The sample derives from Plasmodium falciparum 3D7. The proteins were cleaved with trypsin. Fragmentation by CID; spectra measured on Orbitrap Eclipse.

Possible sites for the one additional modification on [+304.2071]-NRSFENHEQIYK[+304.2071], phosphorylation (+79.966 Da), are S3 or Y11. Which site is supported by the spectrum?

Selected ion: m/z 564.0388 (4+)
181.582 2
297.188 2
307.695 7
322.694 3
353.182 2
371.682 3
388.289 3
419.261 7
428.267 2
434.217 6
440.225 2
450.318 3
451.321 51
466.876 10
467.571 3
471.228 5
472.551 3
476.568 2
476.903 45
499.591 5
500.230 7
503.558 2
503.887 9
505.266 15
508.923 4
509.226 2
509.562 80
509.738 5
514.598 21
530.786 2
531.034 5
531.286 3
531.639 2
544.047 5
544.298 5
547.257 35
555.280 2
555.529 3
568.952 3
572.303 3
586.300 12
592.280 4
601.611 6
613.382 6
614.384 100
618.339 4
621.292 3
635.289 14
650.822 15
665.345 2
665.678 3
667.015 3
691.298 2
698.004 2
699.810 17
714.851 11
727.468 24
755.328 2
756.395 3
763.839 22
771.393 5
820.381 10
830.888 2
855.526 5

[+304.2071]-NRS[+79.9663]FENHEQIYK[+304.2071], modified at S3. A fit to b9(3+) at 509.562, b10(3+) at 547.257 and y2 at 614.384 is obtained with S3 and not with Y11.

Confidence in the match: almost certain
Marked peaks: y1 451.321; y2 614.384; y2(2+) 307.695; y3 727.468; y4 855.526; y4(2+) 428.267; y7(2+) 618.339; y9(2+) 756.395; b1 419.261; b3(2+) 371.682; b5(2+) 509.738; b7(2+) 635.289; b8(2+) 699.810; b8(3+) 466.876; b9(2+) 763.839; b9(3+) 509.562; b10(2+) 820.381; b10(3+) 547.257; b11(3+) 601.611; y10-H2O(2+) 830.888; b3-H3PO4(2+) 322.694; b7-H3PO4(2+) 586.300; b8-H3PO4(2+) 650.822; b8-NH3(2+) 691.298; b9-H3PO4(2+) 714.851; b9-NH3(2+) 755.328; b10-H3PO4(2+) 771.393